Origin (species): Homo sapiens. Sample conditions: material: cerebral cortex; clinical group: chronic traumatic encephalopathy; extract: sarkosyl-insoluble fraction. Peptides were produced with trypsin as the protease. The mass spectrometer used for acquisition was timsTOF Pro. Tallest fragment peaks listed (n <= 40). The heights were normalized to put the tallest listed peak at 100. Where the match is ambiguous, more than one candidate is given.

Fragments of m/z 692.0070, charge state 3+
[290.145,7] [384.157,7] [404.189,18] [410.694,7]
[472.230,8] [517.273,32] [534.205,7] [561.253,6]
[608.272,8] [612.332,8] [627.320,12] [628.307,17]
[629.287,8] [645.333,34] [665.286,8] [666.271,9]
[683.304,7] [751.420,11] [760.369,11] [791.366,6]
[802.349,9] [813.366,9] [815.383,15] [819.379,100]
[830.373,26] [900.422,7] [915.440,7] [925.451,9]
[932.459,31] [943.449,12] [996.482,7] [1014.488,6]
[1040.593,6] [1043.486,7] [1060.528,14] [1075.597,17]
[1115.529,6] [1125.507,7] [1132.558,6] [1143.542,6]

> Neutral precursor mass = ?
2072.999 Da. Working: subtract the proton mass 1.00728 from the m/z, then multiply by 3.

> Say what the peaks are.
290.15 -> y2 +DR, 404.19 -> y3 +N, 517.27 -> y4 +L, 645.33 -> y5 +Q, 819.38 -> y6 +C[Propionamide], 932.46 -> y7 +L, 1060.53 -> y8 +Q, 683.30 -> b7, 830.37 -> b8 +F, 943.45 -> b9 +L, 1014.49 -> b10 +A, 627.32 -> y5-H2O, 628.31 -> y5-NH3, 802.35 -> y6-NH3, 915.44 -> y7-NH3, 1043.49 -> y8-NH3, 608.27 -> b6-H2O, 665.29 -> b7-H2O, 666.27 -> b7-NH3, 925.45 -> b9-H2O, 996.48 -> b10-H2O, 1125.51 -> b11-NH3

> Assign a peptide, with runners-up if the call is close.
EIGPNDGFLAQLC[Propionamide]QLNDR (confident)